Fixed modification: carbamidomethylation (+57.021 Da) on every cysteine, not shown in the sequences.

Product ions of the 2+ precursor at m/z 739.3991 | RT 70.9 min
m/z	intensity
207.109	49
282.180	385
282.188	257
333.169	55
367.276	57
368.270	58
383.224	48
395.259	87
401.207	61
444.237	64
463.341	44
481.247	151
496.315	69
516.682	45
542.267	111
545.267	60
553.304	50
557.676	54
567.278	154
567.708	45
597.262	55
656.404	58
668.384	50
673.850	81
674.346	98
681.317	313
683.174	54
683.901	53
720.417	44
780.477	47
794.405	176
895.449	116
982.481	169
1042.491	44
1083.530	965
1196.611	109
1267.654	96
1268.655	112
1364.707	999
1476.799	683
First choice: LPAITSTLNSFADK
Confidence in the match: firm
Competing matches: n/a
PTMs: none; Precursor error: +0.8 ppm; Intensity explained: 65%; Cleavages seen: 9 of 13; Measured neutral mass: 1476.784 Da
Annotation:
282.180: b3
395.259: b4
496.315: b5
542.267: y10^2
567.278: y5
673.850: y13-H2O^2
674.346: y13-NH3^2
681.317: y6
794.405: y7
895.449: y8
982.481: y9
1083.530: y10
1196.611: y11
1267.654: y12
1268.655: y12 iso1
1364.707: y13

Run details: The digesting enzyme was trypsin. The experiment used timsTOF Pro as its mass spectrometer.